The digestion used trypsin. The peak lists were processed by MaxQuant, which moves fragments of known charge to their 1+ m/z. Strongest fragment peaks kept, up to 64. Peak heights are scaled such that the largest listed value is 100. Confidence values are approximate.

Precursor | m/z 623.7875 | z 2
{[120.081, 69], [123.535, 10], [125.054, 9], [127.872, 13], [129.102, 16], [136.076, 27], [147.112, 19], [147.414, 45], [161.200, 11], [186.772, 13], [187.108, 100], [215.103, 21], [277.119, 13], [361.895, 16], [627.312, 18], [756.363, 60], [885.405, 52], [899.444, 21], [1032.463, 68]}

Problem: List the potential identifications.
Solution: DVFEEYSMVK (confident)

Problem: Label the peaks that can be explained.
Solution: immonium F = 120.081, y1-H2O = 129.102, immonium Y = 136.076, y1 = 147.112, a2 = 187.108, b2 = 215.103, int(FE) = 277.119, y5 = 627.312, y6 = 756.363, y7 = 885.405, y8 = 1032.463

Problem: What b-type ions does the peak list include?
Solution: b2.

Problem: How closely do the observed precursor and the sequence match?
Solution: Computed m/z 623.7866, giving +1.4 ppm error.

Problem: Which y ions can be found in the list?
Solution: y1, y5, y6, y7 and y8.